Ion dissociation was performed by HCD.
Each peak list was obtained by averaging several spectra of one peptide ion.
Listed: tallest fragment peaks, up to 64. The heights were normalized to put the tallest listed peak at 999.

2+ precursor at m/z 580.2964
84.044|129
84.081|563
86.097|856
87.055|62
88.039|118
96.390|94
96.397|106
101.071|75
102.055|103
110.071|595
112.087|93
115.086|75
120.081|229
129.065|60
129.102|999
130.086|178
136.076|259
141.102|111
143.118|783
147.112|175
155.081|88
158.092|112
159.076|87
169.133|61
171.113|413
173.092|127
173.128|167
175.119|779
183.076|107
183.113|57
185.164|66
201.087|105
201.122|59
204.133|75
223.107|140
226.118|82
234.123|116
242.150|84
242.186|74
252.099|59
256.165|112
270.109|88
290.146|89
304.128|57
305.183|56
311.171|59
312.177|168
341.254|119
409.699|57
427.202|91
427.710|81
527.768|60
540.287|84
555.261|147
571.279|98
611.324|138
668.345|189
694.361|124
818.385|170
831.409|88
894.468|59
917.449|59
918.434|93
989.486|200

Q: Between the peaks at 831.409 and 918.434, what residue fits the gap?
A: Gap of 87.025 observed, consistent with residue mass 87.032 for serine (S).

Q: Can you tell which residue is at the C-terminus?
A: Residue: arginine (R).

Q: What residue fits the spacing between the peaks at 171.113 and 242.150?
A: gap=71.037; residue=alanine (A); residue mass=71.037

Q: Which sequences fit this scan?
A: AVASYINEHR
Confidence in the match: 99%

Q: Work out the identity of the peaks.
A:
m/z 175.119: y1
m/z 312.177: y2
m/z 555.261: y4
m/z 668.345: y5
m/z 831.409: y6
m/z 918.434: y7
m/z 989.486: y8
m/z 171.113: b2
m/z 242.150: b3
m/z 158.092: y1-NH3
m/z 311.171: b4-H2O
m/z 143.118: a2
m/z 159.076: int AS
m/z 84.044: imm E-H2O
m/z 86.097: imm L/I
m/z 87.055: imm N
m/z 102.055: imm E
m/z 110.071: imm H
m/z 112.087: imm R-NH3
m/z 136.076: imm Y

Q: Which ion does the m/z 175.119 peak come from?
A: The signal at m/z 175.119 corresponds to y1, namely the last residue (R), charge 1+.

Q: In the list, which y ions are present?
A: y1, y2, y4, y5, y6, y7 and y8.

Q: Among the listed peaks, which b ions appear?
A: b2 and b3.